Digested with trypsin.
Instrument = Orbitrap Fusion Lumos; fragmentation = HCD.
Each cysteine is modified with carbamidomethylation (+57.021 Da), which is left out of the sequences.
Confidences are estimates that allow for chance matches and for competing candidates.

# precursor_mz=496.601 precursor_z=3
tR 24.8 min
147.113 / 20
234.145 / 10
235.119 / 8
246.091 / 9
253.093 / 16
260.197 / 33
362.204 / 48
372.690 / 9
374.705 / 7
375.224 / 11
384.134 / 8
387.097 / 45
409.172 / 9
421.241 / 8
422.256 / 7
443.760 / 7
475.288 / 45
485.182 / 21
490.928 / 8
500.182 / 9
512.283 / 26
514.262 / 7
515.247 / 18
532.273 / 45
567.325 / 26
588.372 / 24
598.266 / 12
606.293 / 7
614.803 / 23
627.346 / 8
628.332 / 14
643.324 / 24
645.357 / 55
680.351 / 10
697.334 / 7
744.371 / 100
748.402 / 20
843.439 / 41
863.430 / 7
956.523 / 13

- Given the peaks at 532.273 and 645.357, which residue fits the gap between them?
  Taking the difference yields 113.084, in agreement with leucine or isoleucine (L/I), residue mass 113.084.

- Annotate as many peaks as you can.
  147.113 y1, 260.197 y2, 375.224 y3, 512.283 y4, 643.324 y5, 744.371 y6, 372.690 y6(2+), 843.439 y7, 956.523 y8, 680.351 y12(2+), 532.273 b5, 645.357 b6, 614.803 b11(2+), 514.262 b5-18, 515.247 b5-17, 627.346 b6-18, 628.332 b6-17, 606.293 b11-17(2+), 490.928 parent-17(3+), 253.093 int(HD), 384.134 int(MHD), 485.182 int(TMHD)

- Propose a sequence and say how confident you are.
  KTSSQLVTMHDLK - 99%